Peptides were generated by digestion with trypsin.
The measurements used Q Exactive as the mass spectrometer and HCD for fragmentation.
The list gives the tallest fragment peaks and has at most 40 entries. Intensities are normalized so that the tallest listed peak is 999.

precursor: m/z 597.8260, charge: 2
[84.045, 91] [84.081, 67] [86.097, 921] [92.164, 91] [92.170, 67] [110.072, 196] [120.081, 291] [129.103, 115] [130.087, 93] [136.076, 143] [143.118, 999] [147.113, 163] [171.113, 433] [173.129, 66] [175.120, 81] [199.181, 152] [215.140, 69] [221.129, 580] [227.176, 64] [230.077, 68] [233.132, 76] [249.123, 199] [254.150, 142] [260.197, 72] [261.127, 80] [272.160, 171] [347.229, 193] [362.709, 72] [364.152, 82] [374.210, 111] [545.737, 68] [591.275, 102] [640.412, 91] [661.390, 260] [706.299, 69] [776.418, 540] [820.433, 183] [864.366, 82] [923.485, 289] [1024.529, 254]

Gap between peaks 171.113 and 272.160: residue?
The match is threonine (T): gap 101.047, residue mass 101.048.

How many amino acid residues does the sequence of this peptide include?
Residues: 12.

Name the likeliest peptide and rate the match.
GITFDSGGISIK (confidence 0.99)

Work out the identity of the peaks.
147.113 = y1, 260.197 = y2, 347.229 = y3, 661.390 = y7, 776.418 = y8, 923.485 = y9, 1024.529 = y10, 171.113 = b2, 272.160 = b3, 129.103 = y1-H2O, 130.087 = y1-NH3, 254.150 = b3-H2O, 143.118 = a2, 215.140 = int. IT, 221.129 = int. TF-CO, 249.123 = int. TF, 364.152 = int. TFD, 84.081 = immonium K-NH3, 86.097 = immonium L/I, 120.081 = immonium F

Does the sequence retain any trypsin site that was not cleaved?
No, none.